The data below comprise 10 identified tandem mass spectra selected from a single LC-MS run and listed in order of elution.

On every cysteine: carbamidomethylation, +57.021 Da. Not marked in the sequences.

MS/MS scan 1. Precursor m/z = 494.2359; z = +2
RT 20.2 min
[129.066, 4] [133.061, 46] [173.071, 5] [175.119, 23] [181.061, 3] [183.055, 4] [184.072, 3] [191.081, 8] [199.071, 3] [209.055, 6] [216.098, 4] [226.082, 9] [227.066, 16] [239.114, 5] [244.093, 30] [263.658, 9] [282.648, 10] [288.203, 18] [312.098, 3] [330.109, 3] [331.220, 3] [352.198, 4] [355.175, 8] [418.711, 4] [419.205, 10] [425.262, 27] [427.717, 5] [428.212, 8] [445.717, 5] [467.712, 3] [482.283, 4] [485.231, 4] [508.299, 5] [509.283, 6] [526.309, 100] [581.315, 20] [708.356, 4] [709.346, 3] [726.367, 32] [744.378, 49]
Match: DQW(+31.99)THLR [90%]
Precursor error: +0.3 ppm
Matched peaks:
mz,ion
175.12,y1
216.10,a2
226.08,b2-H2O
227.07,b2-NH3
239.11,int. TH
244.09,b2
263.66,y4++
288.20,y2
352.20,int. THL
425.26,y3
427.72,y6-H2O++
428.21,y6-NH3++
485.23,parent-H2O++
508.30,y4-H2O
509.28,y4-NH3
526.31,y4
726.37,y5-H2O
744.38,y5

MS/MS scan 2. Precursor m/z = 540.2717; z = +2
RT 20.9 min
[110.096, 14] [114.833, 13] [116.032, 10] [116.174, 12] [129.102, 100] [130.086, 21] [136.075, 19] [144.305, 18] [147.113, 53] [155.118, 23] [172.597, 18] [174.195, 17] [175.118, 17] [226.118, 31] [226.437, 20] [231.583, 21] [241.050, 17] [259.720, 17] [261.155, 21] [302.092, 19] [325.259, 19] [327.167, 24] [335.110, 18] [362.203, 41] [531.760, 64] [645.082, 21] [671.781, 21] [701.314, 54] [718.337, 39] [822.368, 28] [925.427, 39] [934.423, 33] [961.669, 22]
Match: (+26.02)-KGDYLDTNK [90%]
Precursor error: -0.6 ppm
Matched peaks:
mz,ion
129.10,y1-H2O
130.09,y1-NH3
136.08,Imm-Y
147.11,y1
155.12,b1
261.16,y2
327.17,b3
362.20,y3
531.76,parent-NH3++
701.31,b6-NH3
718.34,b6
925.43,y8

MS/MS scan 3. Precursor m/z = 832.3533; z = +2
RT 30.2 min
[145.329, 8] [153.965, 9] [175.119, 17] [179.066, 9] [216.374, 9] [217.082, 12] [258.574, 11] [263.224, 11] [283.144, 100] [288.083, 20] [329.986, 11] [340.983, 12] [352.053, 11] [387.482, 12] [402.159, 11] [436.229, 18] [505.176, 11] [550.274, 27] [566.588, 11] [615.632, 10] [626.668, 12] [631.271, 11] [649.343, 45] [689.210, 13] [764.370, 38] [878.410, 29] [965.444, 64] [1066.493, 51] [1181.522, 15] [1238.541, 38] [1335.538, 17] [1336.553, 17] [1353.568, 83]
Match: FYN(+0.98)GDTSNDVNFNR [90%]
Precursor error: +0.6 ppm
Matched peaks:
mz,ion
175.12,y1
217.08,int. DT
283.14,a2
288.08,int. N(+0.98)GD
436.23,y3
550.27,y4
649.34,y5
764.37,y6
878.41,y7
965.44,y8
1066.49,y9
1181.52,y10
1238.54,y11
1336.55,y12-NH3
1353.57,y12

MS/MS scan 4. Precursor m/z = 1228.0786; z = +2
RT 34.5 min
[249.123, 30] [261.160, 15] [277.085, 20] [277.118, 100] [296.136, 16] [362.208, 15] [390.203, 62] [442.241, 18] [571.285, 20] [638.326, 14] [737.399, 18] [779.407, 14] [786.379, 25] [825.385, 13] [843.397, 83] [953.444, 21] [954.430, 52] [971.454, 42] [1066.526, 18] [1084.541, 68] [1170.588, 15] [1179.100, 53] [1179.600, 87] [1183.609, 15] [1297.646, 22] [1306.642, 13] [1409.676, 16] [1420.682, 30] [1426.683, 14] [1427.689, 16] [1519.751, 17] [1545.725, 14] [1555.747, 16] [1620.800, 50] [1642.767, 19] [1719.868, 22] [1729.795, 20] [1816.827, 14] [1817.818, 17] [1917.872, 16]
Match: FELFTSSSEENVIQGSQEGHTK at M+1 [99%]
Matched peaks:
mz,ion
249.12,a2
261.16,int. LF
277.12,b2
296.14,int. GHT
362.21,a3
390.20,b3
442.24,y4
571.29,y5
638.33,b5
786.38,y7
825.39,y8-H2O
843.40,y8
953.44,y9-H2O
954.43,y9-NH3
971.45,y9
1066.53,y10-H2O
1084.54,y10
1183.61,y11
1297.65,y12
1409.68,y13-NH3
1426.68,y13
1427.69,y13 M+1
1555.75,y14
1642.77,y15
1729.80,y16
1816.83,y17
1817.82,y17 M+1
1917.87,y18

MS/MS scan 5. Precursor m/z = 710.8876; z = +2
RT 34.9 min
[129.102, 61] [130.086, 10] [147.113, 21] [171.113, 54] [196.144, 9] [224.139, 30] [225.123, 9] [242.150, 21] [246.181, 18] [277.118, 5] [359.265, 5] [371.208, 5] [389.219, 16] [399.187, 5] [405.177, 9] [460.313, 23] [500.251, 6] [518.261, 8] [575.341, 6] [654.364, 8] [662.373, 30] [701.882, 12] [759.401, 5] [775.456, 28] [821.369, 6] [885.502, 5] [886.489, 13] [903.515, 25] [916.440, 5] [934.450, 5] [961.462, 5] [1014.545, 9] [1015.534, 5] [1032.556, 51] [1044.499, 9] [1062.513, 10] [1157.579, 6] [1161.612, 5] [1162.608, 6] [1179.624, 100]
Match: (+42.01)-AKFEQLSDTLVK [90%]
Precursor error: -0.2 ppm
Matched peaks:
mz,ion
129.10,y1-H2O
130.09,y1-NH3
147.11,y1
224.14,b2-H2O
225.12,b2-NH3
242.15,b2
246.18,y2
277.12,int. FE
359.27,y3
371.21,b3-H2O
389.22,b3
405.18,int. FEQ
460.31,y4
500.25,b4-H2O
518.26,b4
575.34,y5
654.36,y11++
662.37,y6
701.88,parent-H2O++
759.40,b6
775.46,y7
885.50,y8-H2O
886.49,y8-NH3
903.52,y8
961.46,b8
1014.55,y9-H2O
1015.53,y9-NH3
1032.56,y9
1044.50,b9-H2O
1062.51,b9
1157.58,b10-H2O
1161.61,y10-H2O
1162.61,y10-NH3
1179.62,y10

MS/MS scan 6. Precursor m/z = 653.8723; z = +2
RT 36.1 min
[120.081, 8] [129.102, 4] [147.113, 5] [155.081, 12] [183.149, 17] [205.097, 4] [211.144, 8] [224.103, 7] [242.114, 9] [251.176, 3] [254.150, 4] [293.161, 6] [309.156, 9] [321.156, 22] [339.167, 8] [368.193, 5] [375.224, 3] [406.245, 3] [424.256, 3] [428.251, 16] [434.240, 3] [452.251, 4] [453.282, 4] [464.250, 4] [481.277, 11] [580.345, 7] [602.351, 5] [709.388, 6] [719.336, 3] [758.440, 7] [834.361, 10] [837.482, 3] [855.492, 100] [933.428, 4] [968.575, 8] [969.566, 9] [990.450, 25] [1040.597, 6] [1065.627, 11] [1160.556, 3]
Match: (+26.02)-AGSPLPGVNIVEK [85%]
Precursor error: +0.6 ppm
Matched peaks:
mz,ion
129.10,y1-H2O
147.11,y1
155.08,b2
183.15,int. PL-CO
211.14,int. PL
224.10,b3-H2O
242.11,b3
254.15,int. PGV
321.16,b4-H2O
339.17,b4
368.19,int. PGVN
375.22,y3
424.26,a5
428.25,y8++
434.24,b5-H2O
452.25,b5
481.28,int. PGVNI
580.35,int. PGVNIV
602.35,y5
758.44,y7
837.48,y8-H2O
855.49,y8
968.58,y9
1065.63,y10

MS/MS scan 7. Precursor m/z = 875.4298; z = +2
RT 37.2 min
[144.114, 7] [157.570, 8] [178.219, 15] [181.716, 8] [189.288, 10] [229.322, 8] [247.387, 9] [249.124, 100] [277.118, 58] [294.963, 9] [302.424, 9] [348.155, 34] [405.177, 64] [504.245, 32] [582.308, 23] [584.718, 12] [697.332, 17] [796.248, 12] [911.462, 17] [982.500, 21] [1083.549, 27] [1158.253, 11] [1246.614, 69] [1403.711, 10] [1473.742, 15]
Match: (+26.02)-SYAGVYTATIDFCKK [85%]
Precursor error: +0.4 ppm
Matched peaks:
mz,ion
249.12,a2
277.12,b2
348.16,b3
405.18,b4
504.25,b5
582.31,y4
697.33,y5
911.46,y7
982.50,y8
1083.55,y9
1246.61,y10
1473.74,y13

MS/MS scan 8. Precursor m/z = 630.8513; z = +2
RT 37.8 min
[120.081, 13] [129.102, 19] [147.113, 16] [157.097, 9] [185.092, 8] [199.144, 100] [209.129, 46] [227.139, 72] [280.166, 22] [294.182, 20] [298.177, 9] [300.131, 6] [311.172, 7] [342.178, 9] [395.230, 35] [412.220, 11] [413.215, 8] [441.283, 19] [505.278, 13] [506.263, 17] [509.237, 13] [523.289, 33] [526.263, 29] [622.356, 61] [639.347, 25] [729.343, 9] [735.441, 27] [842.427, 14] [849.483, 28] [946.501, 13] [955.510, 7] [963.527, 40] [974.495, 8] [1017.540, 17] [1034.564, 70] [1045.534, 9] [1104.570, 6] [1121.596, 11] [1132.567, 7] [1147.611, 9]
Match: (+26.02)-ISANNIVQTFK [85%]
Precursor error: +0.5 ppm
Matched peaks:
mz,ion
120.08,Imm-F
129.10,y1-H2O
147.11,y1
199.14,a2
209.13,b2-H2O
227.14,b2
280.17,b3-H2O
294.18,y2
298.18,b3
300.13,int. ANN
342.18,int. NNI
395.23,y3
412.22,b4
413.22,int. ANNI
505.28,y4-H2O
506.26,y4-NH3
509.24,b5-NH3
523.29,y4
526.26,b5
622.36,y5
639.35,b6
735.44,y6
849.48,y7
946.50,y8-NH3
963.53,y8
1017.54,y9-NH3
1034.56,y9
1104.57,y10-NH3
1121.60,y10

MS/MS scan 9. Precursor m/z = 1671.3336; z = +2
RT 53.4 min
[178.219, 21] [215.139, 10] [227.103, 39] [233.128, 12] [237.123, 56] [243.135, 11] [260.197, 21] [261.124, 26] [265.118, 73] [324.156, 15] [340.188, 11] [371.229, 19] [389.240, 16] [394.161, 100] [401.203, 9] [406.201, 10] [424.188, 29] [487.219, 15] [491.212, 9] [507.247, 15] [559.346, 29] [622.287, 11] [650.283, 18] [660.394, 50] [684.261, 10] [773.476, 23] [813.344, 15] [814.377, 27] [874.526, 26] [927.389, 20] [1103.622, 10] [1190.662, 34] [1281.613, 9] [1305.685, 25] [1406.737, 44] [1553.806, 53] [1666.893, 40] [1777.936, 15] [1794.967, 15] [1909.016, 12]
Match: TYELPEPYYYNLQLFTDSTQTITGLELK at M+1 [98%]
Matched peaks:
mz,ion
215.14,int. TI
227.10,int. PE
233.13,int. PY-CO
237.12,a2
243.14,int. EL
260.20,y2
261.12,int. PY
265.12,b2
324.16,int. PEP
340.19,int. ELP
371.23,y3-H2O
389.24,y3
394.16,b3
401.20,int. TGLE
424.19,int. PYY
487.22,int. PEPY
507.25,b4
559.35,y5
650.28,int. PEPYY
660.39,y6
773.48,y7
813.34,int. PEPYYY
814.38,int. PYYYNL
874.53,y8
1103.62,y10
1190.66,y11
1305.69,y12
1406.74,y13
1553.81,y14
1666.89,y15
1777.94,y16-NH3

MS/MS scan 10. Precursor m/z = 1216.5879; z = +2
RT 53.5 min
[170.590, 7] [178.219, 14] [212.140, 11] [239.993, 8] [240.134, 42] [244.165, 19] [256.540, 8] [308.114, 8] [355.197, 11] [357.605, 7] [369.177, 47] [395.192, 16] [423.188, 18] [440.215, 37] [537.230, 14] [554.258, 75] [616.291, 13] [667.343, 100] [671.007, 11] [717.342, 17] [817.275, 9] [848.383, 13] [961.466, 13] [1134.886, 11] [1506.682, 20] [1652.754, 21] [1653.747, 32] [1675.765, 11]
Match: (+26.02)-VNEANLIFNIDSDLMTGADEPK [90%]
Precursor error: +1.5 ppm
Matched peaks:
mz,ion
212.14,a2
240.13,b2
244.17,y2
355.20,y3-H2O
369.18,b3
423.19,b4-NH3
440.22,b4
537.23,b5-NH3
554.26,b5
616.29,y6
667.34,b6
717.34,y7
848.38,y8
961.47,y9
1652.75,y15
1653.75,y15 M+1

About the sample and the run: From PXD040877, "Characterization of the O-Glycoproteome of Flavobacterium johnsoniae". Species of origin: Flavobacterium johnsoniae UW101. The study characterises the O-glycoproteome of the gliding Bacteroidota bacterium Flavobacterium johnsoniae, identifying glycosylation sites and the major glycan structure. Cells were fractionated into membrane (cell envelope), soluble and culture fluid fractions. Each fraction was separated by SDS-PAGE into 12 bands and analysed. Experimental condition: strain: UW101; extract: SDS-PAGE gel bands, trypsin digest. The proteins were cleaved with trypsin. MS instrument: Orbitrap Fusion Lumos.